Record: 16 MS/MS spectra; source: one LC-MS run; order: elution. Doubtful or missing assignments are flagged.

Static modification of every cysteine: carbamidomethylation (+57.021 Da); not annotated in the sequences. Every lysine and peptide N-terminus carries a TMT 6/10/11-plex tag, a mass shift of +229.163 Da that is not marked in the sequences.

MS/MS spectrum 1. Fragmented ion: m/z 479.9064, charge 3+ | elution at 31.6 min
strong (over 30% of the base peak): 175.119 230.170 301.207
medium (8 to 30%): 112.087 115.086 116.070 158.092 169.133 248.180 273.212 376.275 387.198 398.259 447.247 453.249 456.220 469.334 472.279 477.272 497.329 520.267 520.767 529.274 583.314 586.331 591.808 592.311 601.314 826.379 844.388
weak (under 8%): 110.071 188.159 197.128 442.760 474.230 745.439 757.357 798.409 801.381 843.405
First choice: APVSGSRS[Phospho]PDR (50%) / APVS[Phospho]GSRSPDR (45%) / APVSGS[Phospho]RSPDR (5%)
Peak assignments under the best match: {"112.087": "imm(R-NH3)", "158.092": "y1-NH3", "169.133": "PV-CO internal", "175.119": "y1", "197.128": "PV internal", "230.170": "cleaved tag", "273.212": "a1", "301.207": "b1", "387.198": "y3", "398.259": "b2", "442.760": "b7++", "447.247": "parent-H3PO4+++", "456.220": "y4-H3PO4", "469.334": "a3", "474.230": "parent-NH3+++", "477.272": "b8-H3PO4++", "497.329": "b3", "520.267": "y10-H3PO4++", "583.314": "b10-H3PO4++", "843.405": "y8-H3PO4"}

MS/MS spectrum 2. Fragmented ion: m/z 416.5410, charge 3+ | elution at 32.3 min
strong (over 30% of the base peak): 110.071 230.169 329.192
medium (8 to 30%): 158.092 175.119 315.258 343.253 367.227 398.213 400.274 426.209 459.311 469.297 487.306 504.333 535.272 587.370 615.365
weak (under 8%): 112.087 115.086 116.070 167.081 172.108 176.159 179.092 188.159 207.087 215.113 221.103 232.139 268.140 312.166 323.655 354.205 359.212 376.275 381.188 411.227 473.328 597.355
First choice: LGSQHS[Phospho]PGR (99%)
Peak assignments: {"110.071": "imm(H)", "112.087": "imm(R-NH3)", "158.092": "y1-NH3", "175.119": "y1", "215.113": "y2-NH3", "230.169": "cleaved tag", "232.139": "y2", "268.140": "y5-H3PO4++", "312.166": "y3-NH3", "315.258": "a1", "329.192": "y3", "343.253": "b1", "398.213": "y4-H3PO4", "400.274": "b2", "411.227": "b6-H3PO4++", "459.311": "a3", "469.297": "b3-H2O", "487.306": "b3", "535.272": "y5-H3PO4", "587.370": "a4", "597.355": "b4-H2O", "615.365": "b4"}

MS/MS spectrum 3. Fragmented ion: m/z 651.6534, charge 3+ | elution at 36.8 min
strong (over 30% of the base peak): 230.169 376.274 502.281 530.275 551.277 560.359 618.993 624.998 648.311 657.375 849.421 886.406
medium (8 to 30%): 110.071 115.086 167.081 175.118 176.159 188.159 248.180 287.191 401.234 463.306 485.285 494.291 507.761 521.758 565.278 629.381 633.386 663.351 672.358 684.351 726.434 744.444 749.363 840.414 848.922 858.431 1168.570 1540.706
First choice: GNEPGSDRSPS[Phospho]PSK (75%) / GNEPGSDRS[Phospho]PSPSK (25%)
Peak assignments under the best match: {"230.169": "cleaved tag", "287.191": "b1", "376.274": "y1", "401.234": "b2", "463.306": "y2", "485.285": "y7-H3PO4++", "502.281": "a3", "521.758": "b8++", "530.275": "b3", "560.359": "y3", "565.278": "b9++", "618.993": "parent-H3PO4+++", "629.381": "y4-H3PO4", "648.311": "b11-H3PO4++", "663.351": "y11-H3PO4++", "684.351": "b5", "726.434": "y5-H3PO4", "886.406": "b7"}

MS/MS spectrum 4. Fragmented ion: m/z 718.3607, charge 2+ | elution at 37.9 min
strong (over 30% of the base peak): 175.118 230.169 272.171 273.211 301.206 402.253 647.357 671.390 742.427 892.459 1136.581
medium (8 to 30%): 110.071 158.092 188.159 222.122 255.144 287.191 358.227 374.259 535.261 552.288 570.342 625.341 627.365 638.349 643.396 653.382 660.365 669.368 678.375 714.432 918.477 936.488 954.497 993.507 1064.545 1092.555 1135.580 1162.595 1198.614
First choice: ATPATAPGTS[Phospho]PR (90%) / ATPATAPGT[Phospho]SPR (5%)
Peak assignments under the best match: {"158.092": "y1-NH3", "175.118": "y1", "230.169": "cleaved tag", "255.144": "y2-NH3", "272.171": "y2", "273.211": "a1", "301.206": "b1", "374.259": "a2", "402.253": "b2", "570.342": "b4", "643.396": "a5", "653.382": "b5-H2O", "669.368": "parent-H3PO4++", "671.390": "b5", "714.432": "a6", "742.427": "b6", "936.488": "y10-H3PO4"}

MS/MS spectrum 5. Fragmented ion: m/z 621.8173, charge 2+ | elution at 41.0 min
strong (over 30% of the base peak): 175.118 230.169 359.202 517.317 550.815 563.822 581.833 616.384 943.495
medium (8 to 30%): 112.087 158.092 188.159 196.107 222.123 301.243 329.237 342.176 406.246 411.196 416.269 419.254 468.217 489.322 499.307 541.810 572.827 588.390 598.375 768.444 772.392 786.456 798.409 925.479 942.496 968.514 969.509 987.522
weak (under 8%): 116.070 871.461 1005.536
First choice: VSTVTS[Phospho]PSR (95%)
Peak assignments: {"112.087": "imm(R-NH3)", "158.092": "y1-NH3", "175.118": "y1", "230.169": "cleaved tag", "301.243": "a1", "329.237": "b1", "342.176": "y3-NH3", "359.202": "y3", "416.269": "b2", "489.322": "a3", "499.307": "b3-H2O", "517.317": "b3", "572.827": "parent-H3PO4++", "588.390": "a4", "598.375": "b4-H2O", "616.384": "b4", "786.456": "b6-H3PO4"}

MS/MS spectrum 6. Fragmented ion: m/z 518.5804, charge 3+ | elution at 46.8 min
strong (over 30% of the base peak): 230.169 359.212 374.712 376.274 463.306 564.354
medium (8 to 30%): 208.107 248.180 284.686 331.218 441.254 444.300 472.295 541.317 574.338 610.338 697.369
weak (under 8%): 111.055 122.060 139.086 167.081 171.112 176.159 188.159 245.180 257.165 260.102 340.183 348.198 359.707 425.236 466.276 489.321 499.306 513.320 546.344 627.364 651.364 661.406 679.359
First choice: EIS[Phospho]SS[Phospho]PTSK (55%) / EISS[Phospho]S[Phospho]PTSK (30%) / EIS[Phospho]S[Phospho]SPTSK (10%)
Peak assignments under the best match: {"230.169": "cleaved tag", "331.218": "a1", "359.212": "b1", "376.274": "y1", "444.300": "a2", "463.306": "y2", "472.295": "b2", "541.317": "b3-H3PO4", "546.344": "y3-H2O", "564.354": "y3", "661.406": "y4"}

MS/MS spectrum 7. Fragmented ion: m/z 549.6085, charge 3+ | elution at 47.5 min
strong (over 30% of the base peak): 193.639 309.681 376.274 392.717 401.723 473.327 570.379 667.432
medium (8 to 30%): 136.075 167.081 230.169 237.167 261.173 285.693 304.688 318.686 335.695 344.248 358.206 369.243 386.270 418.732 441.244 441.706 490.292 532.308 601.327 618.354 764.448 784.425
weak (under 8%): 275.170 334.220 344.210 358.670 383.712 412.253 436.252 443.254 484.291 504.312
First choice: RYS[Phospho]PS[Phospho]PPPK (99%)
Peak assignments: {"136.075": "imm(Y)", "193.639": "b1++", "230.169": "cleaved tag", "237.167": "y2++", "275.170": "b2++", "285.693": "y3++", "309.681": "b3-H3PO4++", "334.220": "y4++", "358.206": "b4-H3PO4++", "358.670": "b3++", "376.274": "y1", "386.270": "b1", "441.706": "b5-H3PO4++", "473.327": "y2", "532.308": "b2-NH3", "570.379": "y3", "618.354": "b3-H3PO4", "667.432": "y4"}

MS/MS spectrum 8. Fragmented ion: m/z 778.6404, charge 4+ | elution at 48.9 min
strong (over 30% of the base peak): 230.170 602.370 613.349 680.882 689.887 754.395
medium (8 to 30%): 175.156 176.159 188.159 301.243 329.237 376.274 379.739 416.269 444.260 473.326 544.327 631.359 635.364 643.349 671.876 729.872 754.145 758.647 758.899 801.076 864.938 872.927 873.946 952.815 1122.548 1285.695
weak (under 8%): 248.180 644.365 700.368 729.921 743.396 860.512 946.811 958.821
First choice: VSQSPS[Phospho]KDSEENPATEERPEK (60%) / VSQS[Phospho]PSKDSEENPATEERPEK (30%) / VSQSPSKDS[Phospho]EENPATEERPEK (5%)
Peak assignments under the best match: {"230.170": "cleaved tag", "301.243": "a1", "329.237": "b1", "376.274": "y1", "379.739": "y4++", "416.269": "b2", "444.260": "y5++", "544.327": "b3", "602.370": "y3", "613.349": "b4-H2O", "631.359": "b4", "635.364": "b8-H3PO4++", "643.349": "y9++", "700.368": "y10++", "743.396": "b10-H3PO4++", "754.145": "parent-H3PO4++++", "754.395": "parent-H3PO4++++ iso1", "864.938": "b12-H3PO4++", "872.927": "y13++", "1285.695": "y9"}

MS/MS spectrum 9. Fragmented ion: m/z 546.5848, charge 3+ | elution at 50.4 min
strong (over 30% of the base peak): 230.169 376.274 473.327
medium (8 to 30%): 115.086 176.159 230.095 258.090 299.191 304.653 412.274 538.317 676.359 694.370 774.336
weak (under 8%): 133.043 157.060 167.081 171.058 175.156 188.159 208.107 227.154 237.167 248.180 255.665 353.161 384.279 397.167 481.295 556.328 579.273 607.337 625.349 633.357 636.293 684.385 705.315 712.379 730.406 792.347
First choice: S[Phospho]LSGSS[Phospho]PCPK (65%) / S[Phospho]LS[Phospho]GSSPCPK (20%) / S[Phospho]LSGS[Phospho]SPCPK (10%)
Peak assignments under the best match: {"133.043": "imm(C(cam))", "230.095": "PC-CO internal", "230.169": "cleaved tag", "237.167": "y2++", "258.090": "PC internal", "376.274": "y1", "397.167": "b1", "412.274": "b2-H3PO4", "473.327": "y2", "556.328": "b4-H3PO4", "579.273": "b3-H2O", "633.357": "y3", "636.293": "b4-H2O", "730.406": "y4"}

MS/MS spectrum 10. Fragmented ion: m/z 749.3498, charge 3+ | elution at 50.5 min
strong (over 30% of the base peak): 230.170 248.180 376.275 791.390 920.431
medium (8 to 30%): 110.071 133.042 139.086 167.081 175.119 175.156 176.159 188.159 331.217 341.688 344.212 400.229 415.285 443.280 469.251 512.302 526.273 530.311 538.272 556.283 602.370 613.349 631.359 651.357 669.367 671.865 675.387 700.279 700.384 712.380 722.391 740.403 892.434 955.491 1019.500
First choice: NVSTCEVSSSQAISS[Phospho]PQR (95%)
Peak assignments: {"133.042": "imm(C(cam))", "175.119": "y1", "230.170": "cleaved tag", "344.212": "b1", "400.229": "y3", "415.285": "a2", "443.280": "b2", "469.251": "y4-H3PO4", "512.302": "b3-H2O", "530.311": "b3", "556.283": "y5-H3PO4", "613.349": "b4-H2O", "631.359": "b4", "669.367": "y6-H3PO4", "740.403": "y7-H3PO4", "791.390": "b5", "892.434": "a6", "920.431": "b6", "955.491": "y9-H3PO4", "1019.500": "b7"}

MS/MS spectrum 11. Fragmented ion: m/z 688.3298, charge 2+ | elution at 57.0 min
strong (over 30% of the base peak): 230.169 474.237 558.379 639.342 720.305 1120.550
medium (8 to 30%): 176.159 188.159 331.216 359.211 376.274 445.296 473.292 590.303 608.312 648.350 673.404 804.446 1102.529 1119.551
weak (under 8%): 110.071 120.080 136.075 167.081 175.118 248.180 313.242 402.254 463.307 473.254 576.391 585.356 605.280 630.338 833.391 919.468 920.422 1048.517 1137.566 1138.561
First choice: EDMDIS[Phospho]K (99%)
Peak assignments: {"230.169": "cleaved tag", "331.216": "a1", "359.211": "b1", "376.274": "y1", "445.296": "y2-H3PO4", "474.237": "b2", "558.379": "y3-H3PO4", "605.280": "b3", "639.342": "parent-H3PO4++", "673.404": "y4-H3PO4", "720.305": "b4", "804.446": "y5-H3PO4", "833.391": "b5", "919.468": "y6-H3PO4"}

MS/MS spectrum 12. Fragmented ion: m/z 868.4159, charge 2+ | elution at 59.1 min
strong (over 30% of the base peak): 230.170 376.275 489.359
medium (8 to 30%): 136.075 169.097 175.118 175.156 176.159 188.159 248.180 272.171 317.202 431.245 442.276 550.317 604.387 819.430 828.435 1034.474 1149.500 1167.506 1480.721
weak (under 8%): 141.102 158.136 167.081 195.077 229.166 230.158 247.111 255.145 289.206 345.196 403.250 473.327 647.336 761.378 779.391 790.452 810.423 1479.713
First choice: SNFSNS[Phospho]ADDIK (65%) / SNFS[Phospho]NSADDIK (35%)
Peak assignments under the best match: {"230.170": "cleaved tag", "289.206": "a1", "317.202": "b1", "376.275": "y1", "403.250": "a2", "431.245": "b2", "489.359": "y2", "550.317": "a3", "604.387": "y3", "647.336": "b4-H2O", "761.378": "b5-H2O", "779.391": "b5", "790.452": "y5", "819.430": "parent-H3PO4++", "1034.474": "b8-H3PO4", "1149.500": "b9-H3PO4"}

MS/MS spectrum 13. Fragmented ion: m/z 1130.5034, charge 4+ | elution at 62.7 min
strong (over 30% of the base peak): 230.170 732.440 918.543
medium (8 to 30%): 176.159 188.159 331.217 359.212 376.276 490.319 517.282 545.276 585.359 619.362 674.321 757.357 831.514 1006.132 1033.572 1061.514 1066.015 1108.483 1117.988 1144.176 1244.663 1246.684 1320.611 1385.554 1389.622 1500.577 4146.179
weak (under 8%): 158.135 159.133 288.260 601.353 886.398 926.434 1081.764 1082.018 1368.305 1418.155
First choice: EGEET[Phospho]EGS[Phospho]EEDDKENDKTEEM[Oxidation]PNDSVLENK (45%) / EGEET[Phospho]EGSEEDDKENDKT[Phospho]EEM[Oxidation]PNDSVLENK (25%) / EGEETEGS[Phospho]EEDDKENDKT[Phospho]EEM[Oxidation]PNDSVLENK (20%)
Peak assignments under the best match: {"230.170": "cleaved tag", "331.217": "a1", "359.212": "b1", "376.276": "y1", "490.319": "y2", "517.282": "y7++", "545.276": "b3", "601.353": "y3-H2O", "619.362": "y3", "674.321": "b4", "732.440": "y4", "757.357": "b5-H3PO4", "831.514": "y5", "886.398": "b6-H3PO4", "918.543": "y6", "1033.572": "y7", "1061.514": "y21+++", "1244.663": "y9"}

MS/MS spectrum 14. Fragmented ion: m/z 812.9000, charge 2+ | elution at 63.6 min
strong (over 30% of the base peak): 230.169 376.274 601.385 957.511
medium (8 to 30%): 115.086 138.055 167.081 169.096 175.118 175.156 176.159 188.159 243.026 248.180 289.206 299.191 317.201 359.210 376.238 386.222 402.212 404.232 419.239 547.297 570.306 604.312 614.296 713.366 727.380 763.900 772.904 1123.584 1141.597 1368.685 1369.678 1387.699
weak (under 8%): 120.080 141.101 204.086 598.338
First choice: SSPS[Phospho]PALEQPFR (85%) / SS[Phospho]PSPALEQPFR (10%)
Peak assignments under the best match: {"120.080": "imm(F)", "175.118": "y1", "230.169": "cleaved tag", "289.206": "a1", "317.201": "b1", "376.238": "a2", "386.222": "b2-H2O", "402.212": "y3-NH3", "404.232": "b2", "419.239": "y3", "547.297": "y4", "570.306": "b4-H3PO4", "957.511": "y8", "1123.584": "y10-H3PO4"}

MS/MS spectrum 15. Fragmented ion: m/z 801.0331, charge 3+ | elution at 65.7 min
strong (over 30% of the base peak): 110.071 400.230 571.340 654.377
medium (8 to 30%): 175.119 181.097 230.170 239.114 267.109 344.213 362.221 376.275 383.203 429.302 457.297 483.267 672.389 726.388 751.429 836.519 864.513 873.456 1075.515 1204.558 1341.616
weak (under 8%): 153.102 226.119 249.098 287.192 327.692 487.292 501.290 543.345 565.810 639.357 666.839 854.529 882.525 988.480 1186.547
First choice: GGLNT[Phospho]PLHESDFSGVT[Phospho]PQR (98%)
Peak assignments: {"110.071": "imm(H)", "175.119": "y1", "226.119": "PQ internal", "230.170": "cleaved tag", "239.114": "HE-CO internal", "249.098": "HE-H2O internal", "267.109": "HE internal", "287.192": "b1", "344.213": "b2", "383.203": "y3-NH3", "400.230": "y3", "429.302": "a3", "457.297": "b3", "483.267": "y4-H3PO4", "501.290": "b8-H3PO4++", "543.345": "a4", "565.810": "b9-H3PO4++", "571.340": "b4", "639.357": "y6-H3PO4", "654.377": "b5-H3PO4", "666.839": "b11-H3PO4++", "726.388": "y7-H3PO4", "751.429": "b6-H3PO4", "864.513": "b7-H3PO4", "873.456": "y8-H3PO4", "988.480": "y9-H3PO4", "1075.515": "y10-H3PO4", "1204.558": "y11-H3PO4", "1341.616": "y12-H3PO4"}

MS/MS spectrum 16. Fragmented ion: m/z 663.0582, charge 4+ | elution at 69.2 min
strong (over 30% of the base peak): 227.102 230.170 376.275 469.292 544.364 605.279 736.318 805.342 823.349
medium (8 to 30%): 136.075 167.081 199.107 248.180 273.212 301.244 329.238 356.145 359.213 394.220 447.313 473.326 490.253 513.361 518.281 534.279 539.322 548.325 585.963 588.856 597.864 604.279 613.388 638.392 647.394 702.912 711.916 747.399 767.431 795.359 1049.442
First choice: EMDMS[Phospho]PEEVVASPRAS[Phospho]PAK (80%) / EMDMSPEEVVAS[Phospho]PRAS[Phospho]PAK (15%)
Peak assignments under the best match: {"199.107": "PE-CO internal", "227.102": "PE internal", "230.170": "cleaved tag", "356.145": "PEE internal", "359.213": "b1", "376.275": "y1", "447.313": "y2", "469.292": "y7-H3PO4++", "490.253": "b2", "518.281": "y7++", "544.364": "y3", "548.325": "y9-H3PO4++", "597.864": "y10-H3PO4++", "605.279": "b3", "613.388": "y4-H3PO4", "647.394": "y11-H3PO4++", "711.916": "y12-H3PO4++", "736.318": "b4", "805.342": "b5-H3PO4"}

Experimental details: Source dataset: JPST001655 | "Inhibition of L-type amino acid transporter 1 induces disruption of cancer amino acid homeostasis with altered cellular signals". Sample: Homo sapiens. Phosphoproteomics of three human biliary tract cancer cell lines treated briefly with the LAT1 inhibitor JPH203 versus untreated controls. Cells were treated for 15 or 30 minutes to find immediate phosphorylation signaling changes. Protease: trypsin. Run on Q Exactive.